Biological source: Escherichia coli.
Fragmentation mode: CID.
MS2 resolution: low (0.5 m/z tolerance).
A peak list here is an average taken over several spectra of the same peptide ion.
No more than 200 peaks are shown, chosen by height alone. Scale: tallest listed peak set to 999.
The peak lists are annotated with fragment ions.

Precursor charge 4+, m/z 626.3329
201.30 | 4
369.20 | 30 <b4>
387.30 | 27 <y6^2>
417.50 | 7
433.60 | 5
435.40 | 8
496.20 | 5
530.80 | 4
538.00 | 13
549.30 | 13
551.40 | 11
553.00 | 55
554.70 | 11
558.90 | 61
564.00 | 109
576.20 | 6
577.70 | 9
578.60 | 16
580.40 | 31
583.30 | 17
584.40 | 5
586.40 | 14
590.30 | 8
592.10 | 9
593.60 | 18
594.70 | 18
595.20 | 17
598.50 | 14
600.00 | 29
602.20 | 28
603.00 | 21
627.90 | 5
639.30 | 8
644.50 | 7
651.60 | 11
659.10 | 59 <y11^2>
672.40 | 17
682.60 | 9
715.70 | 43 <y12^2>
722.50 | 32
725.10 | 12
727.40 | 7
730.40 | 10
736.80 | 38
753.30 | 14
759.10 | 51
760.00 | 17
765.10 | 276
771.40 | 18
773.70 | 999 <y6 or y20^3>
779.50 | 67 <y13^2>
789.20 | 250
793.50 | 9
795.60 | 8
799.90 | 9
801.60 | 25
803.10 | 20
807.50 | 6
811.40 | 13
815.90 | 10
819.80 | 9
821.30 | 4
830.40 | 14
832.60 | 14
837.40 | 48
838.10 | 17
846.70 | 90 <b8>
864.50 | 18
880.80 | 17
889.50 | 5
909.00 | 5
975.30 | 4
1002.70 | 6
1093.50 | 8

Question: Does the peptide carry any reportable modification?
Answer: Negative.

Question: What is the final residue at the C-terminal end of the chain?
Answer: Arginine (R)

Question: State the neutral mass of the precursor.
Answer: In daltons, 2501.302, from (m/z − 1.00728) × 4.

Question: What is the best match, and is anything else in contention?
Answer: AILAQHPDVQIIVTDDGLQHYR
P(correct): 0.99

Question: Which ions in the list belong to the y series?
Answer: y6, y11, y12 and y13.

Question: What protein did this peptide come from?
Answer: Tetraacyldisaccharide 4'-kinase (lpxK, P27300), residues 133 to 154.

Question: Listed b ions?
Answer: b4 and b8.